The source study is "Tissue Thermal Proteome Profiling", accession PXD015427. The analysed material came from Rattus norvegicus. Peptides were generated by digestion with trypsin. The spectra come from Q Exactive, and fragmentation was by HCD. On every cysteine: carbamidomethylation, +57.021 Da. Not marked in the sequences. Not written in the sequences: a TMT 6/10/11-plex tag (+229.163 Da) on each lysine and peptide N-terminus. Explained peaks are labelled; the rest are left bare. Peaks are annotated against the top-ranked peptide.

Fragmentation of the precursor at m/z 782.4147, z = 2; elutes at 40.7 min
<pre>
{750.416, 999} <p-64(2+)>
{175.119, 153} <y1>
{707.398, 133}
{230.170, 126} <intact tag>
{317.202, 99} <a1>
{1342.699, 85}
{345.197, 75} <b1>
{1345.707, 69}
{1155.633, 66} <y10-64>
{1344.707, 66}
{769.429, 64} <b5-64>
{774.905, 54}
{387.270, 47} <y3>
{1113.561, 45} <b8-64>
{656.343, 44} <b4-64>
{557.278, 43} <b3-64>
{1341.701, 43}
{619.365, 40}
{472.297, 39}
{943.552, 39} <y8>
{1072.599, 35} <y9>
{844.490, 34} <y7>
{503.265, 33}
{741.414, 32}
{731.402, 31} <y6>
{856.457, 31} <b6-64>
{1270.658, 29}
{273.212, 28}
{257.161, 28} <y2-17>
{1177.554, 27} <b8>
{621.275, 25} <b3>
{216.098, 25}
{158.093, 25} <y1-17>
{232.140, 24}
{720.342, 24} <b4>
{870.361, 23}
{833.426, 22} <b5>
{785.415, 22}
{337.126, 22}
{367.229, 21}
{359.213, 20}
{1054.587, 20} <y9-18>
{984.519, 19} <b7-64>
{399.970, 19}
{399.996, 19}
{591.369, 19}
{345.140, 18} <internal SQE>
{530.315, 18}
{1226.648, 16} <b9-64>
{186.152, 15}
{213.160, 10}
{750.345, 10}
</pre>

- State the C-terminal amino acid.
  Arginine (R).

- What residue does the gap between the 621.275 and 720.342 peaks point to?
  The difference is 99.067, which corresponds to valine (V), residue mass 99.068.

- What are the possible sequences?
  1) DM[Oxidation]EVLSQEIVR, high, 99%

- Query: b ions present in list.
  b1, b3, b4, b5 and b8.

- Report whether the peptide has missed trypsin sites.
  No missed cleavages.

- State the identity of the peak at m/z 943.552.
  The ion at m/z 943.552 is y8, corresponding to the last 8 residues (VLSQEIVR), charge 1+.